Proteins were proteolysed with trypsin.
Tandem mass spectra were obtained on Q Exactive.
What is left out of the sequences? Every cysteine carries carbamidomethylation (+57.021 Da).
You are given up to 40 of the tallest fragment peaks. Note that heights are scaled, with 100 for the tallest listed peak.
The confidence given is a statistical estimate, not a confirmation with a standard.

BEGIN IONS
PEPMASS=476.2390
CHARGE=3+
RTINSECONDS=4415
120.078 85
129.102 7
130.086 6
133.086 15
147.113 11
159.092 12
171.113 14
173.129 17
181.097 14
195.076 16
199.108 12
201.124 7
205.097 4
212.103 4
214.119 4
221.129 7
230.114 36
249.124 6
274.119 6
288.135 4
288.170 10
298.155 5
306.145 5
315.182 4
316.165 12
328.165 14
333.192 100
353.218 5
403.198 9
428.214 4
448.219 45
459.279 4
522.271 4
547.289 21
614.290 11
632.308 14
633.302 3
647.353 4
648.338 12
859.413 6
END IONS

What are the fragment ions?
mz,ion
147.113,y1
333.192,y2
448.219,y3
547.289,y4
648.338,y5
230.114,b2
428.214,b4
632.308,b6
129.102,y1-H2O
130.086,y1-NH3
315.182,y2-H2O
316.165,y2-NH3
212.103,b2-H2O
614.290,b6-H2O
171.113,internal PT-CO
173.129,internal TV-CO
181.097,internal PT-H2O
199.108,internal PT
201.124,internal TV
205.097,internal FG
221.129,internal TF-CO
249.124,internal TF
288.135,internal TFG-H2O
306.145,internal TFG
403.198,internal PTFG
159.092,immonium W

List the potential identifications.
TQPTFGFTVN[+0.9840]WK
Certainty: 0.99

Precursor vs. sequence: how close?
The deviation from the calculated m/z of 476.2382 is +1.6 ppm.